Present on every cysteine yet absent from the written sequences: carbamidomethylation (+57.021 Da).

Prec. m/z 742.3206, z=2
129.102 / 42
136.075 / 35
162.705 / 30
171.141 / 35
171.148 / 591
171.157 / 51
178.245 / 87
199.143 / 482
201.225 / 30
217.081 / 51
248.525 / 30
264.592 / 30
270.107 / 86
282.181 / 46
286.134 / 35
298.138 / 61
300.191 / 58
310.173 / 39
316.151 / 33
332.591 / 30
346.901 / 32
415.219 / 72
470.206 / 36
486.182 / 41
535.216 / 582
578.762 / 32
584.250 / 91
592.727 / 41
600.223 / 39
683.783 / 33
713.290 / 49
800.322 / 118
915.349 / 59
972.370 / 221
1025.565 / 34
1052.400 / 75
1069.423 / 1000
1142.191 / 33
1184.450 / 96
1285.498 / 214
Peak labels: 310.17 y2+; 470.21 y3+; 584.25 y4+; 713.29 y5+; 800.32 y6+; 915.35 y7+; 972.37 y8+; 1069.42 y9+; 535.22 y9++; 1184.45 y10+; 592.73 y10++; 1285.50 y11+; 199.14 b2+; 300.19 b3+; 415.22 b4+; 129.10 y1-H2O+; 1052.40 y9-NH3+; 683.78 y12-H2O++; 282.18 b3-H2O+; 171.15 a2+; 217.08 int. TD; 270.11 int. DPG; 298.14 int. VTD-H2O; 316.15 int. VTD; 486.18 int. PGDSE; 600.22 int. PGDSEN; 136.08 Y immonium
Candidate: VVTDPGDSENCYK, 99%
PTMs: only the fixed ones
Molecular formula: C61H94N16O25S
Bond coverage: 10 of 12
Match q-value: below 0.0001

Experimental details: Species of origin: Prevotella intermedia ATCC 25611 = DSM 20706. Sample details: strain: ATCC 25611. Digestion enzyme: trypsin. Instrument of acquisition: Orbitrap Fusion Lumos.